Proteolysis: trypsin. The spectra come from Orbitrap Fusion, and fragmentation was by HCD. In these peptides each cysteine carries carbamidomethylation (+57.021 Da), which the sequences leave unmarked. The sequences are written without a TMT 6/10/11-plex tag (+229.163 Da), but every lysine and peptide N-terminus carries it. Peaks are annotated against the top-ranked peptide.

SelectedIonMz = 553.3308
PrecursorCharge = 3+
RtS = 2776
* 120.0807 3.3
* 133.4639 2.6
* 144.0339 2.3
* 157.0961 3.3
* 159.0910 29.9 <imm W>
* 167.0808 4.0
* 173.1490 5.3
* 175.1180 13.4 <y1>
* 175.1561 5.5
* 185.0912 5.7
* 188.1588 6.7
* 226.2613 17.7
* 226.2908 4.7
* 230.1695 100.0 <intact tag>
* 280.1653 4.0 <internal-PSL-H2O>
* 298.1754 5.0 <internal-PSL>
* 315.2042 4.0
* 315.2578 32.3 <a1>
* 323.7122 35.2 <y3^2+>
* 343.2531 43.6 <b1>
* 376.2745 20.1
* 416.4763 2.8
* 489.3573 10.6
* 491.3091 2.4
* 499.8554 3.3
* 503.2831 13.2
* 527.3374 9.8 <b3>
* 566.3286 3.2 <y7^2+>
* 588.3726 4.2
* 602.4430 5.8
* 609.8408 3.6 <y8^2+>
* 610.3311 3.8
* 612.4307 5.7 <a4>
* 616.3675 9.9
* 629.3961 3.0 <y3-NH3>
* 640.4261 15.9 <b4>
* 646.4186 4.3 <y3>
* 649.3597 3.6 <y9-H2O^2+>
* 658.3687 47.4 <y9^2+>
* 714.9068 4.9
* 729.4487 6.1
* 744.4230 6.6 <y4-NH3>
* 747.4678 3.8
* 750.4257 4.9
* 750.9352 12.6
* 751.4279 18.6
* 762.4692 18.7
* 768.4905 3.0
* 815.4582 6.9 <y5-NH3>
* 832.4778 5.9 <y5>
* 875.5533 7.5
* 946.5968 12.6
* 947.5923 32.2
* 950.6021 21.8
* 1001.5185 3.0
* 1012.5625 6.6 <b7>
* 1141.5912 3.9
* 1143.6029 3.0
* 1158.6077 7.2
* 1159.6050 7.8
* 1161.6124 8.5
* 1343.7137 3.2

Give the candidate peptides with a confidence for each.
{"LPSLWADNKR": "99%"}

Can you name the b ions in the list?
b1, b3, b4 and b7.

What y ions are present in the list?
y1, y3, y5, y7, y8 and y9.

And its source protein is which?
Carboxypeptidase D (CPD, O75976), residues 1193 to 1202.